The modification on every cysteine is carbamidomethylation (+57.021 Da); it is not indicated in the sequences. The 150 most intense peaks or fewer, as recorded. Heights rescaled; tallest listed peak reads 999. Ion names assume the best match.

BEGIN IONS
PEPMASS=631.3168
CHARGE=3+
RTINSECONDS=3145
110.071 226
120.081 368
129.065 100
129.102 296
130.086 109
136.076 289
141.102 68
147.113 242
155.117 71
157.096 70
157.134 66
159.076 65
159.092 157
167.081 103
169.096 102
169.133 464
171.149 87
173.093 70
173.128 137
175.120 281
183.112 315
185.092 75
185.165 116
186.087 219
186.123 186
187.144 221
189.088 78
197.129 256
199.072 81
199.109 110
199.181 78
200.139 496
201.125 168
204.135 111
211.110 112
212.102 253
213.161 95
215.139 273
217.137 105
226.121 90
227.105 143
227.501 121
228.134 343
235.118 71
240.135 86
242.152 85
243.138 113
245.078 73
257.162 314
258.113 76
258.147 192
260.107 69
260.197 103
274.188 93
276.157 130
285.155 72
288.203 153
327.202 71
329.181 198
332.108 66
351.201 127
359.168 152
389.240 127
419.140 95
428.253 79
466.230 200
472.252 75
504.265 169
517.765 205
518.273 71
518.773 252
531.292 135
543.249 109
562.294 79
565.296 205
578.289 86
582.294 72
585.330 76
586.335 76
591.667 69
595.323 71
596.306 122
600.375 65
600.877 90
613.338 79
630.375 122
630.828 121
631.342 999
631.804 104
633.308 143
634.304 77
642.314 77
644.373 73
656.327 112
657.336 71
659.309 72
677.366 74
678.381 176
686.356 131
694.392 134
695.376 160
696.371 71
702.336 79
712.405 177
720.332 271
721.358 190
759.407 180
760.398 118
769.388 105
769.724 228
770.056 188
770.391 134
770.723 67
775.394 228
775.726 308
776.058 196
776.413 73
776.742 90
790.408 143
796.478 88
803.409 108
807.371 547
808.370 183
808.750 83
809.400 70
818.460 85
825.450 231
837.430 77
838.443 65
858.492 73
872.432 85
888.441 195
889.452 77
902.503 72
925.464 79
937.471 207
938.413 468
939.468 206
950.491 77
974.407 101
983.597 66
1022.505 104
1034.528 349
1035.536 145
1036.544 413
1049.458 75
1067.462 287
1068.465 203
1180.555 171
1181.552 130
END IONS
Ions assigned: 129.07 b_2 | 129.10 y_1-H2O | 130.09 y_1-NH3 | 147.11 y_1 | 186.09 b_3 | 228.13 internal AGV | 257.16 a_4 | 258.15 y_2-H2O | 276.16 y_2 | 285.16 b_4 | 327.20 internal LNV | 329.18 internal TLN | 332.11 internal SED | 389.24 y_3 | 419.14 internal SSED | 428.25 internal VTLN | 504.27 y_4 | 595.32 b_7-H2O | 596.31 b_7-NH3 | 613.34 b_7 | 633.31 y_5 | 694.39 b_8-H2O | 695.38 b_8-NH3 | 702.34 y_6-H2O | 712.41 b_8 | 720.33 y_6 | 807.37 y_7 | 808.37 y_7+i | 938.41 y_8 | 1049.46 y_9-H2O | 1067.46 y_9 | 1068.47 y_9+i | 1180.56 y_10 | 1181.55 y_10+i
Top candidate: GAGVTLNVLEMSSEDLEK
Estimated confidence: confident, 99%
PTMs: none | Formula: C79H134N20O31S | Calculated mass: 1890.9245 Da | Error: +2.2 ppm | Bonds covered: 14 of 17 | Residues whose order the peaks leave open: G1-A2, T5-N7

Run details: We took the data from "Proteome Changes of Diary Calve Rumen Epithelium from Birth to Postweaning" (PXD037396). The origin of the sample is Bos taurus. The sample: strain: Holstein; material: rumen epithelium. Protease: trypsin. The peptide ions were fragmented by HCD; the mass spectrometer was Q Exactive HF.